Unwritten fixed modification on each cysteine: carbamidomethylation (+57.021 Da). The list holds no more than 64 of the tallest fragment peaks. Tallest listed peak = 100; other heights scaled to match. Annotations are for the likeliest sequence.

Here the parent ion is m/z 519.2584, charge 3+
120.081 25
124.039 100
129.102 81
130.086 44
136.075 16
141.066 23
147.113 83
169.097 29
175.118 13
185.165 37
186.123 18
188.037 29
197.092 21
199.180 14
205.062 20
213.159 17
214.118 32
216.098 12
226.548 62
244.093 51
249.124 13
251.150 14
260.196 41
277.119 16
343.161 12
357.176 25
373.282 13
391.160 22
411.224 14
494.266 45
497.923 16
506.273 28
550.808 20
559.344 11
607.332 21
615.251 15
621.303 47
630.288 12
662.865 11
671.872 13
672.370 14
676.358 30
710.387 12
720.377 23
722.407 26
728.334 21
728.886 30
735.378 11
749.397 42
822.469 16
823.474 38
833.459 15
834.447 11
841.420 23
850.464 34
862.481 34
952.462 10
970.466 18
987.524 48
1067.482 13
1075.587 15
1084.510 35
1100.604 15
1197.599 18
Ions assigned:
120.08  imm. F
141.07  b2-CH4SO
175.12  y1
205.06  b2
497.92  p-CH4SO(3+)
506.27  y4
621.30  y5
630.29  b6-CH4SO
676.36  y11(2+)
749.40  y6
862.48  y7
1075.59  y9
ID: GM(+15.99)FENVLKDSIMR
Confidence: 99%
Other candidates: none
PTMs: oxidation on M2; Monoisotopic mass: 1554.7534 Da; Matched intensity: 18%; Taxon: Fervidobacterium pennivorans
Likely also present: VNELLHQYADIIK, charge 3, m/z 519.29; its peaks: y1 147.11, b2 214.12, y2 260.20, b3 343.16, y3 373.28, y5 559.34, y6 722.41, b7 834.45, y7 850.46, y8 987.52, y9 1100.60

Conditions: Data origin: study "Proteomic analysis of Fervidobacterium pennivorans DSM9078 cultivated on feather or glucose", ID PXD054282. Sample origin: Fervidobacterium pennivorans DSM 9078. The digesting enzyme was trypsin. The instrument in this experiment was Orbitrap Exploris 480.